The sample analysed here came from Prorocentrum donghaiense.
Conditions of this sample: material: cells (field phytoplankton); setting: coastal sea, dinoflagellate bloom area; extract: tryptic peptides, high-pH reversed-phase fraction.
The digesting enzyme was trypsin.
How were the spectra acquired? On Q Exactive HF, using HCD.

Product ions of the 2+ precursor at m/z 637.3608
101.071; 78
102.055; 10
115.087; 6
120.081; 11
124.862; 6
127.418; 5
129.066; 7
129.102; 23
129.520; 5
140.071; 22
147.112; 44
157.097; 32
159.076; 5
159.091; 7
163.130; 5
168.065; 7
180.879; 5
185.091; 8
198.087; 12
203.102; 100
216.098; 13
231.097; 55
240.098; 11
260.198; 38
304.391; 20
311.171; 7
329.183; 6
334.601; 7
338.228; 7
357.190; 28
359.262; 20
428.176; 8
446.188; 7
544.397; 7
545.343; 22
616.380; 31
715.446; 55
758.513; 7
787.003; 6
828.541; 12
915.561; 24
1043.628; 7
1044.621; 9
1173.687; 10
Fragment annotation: immonium Q 101.071, immonium E 102.055, y1-H2O 129.102, y1 147.112, immonium W 159.091, int. QS-H2O 198.087, a2 203.102, int. QS 216.098, b2 231.097, y2 260.198, int. QSI-H2O 311.171, int. QSI 329.183, int. VAW 357.190, y3 359.262, b4-H2O 428.176, b4 446.188, y4 545.343, y5 616.380, y6 715.446, y7 828.541, y8 915.561, y9 1043.628
Proposed peptide: TEQSIVAWVLK [very high]
Mods: none; Calculated mass: 1272.7078 Da; Intensity explained: 74%; Backbone bonds with an ion: 9 of 10; Precursor neutral mass: 1272.707 Da; Order not shown by the fragments: T1-E2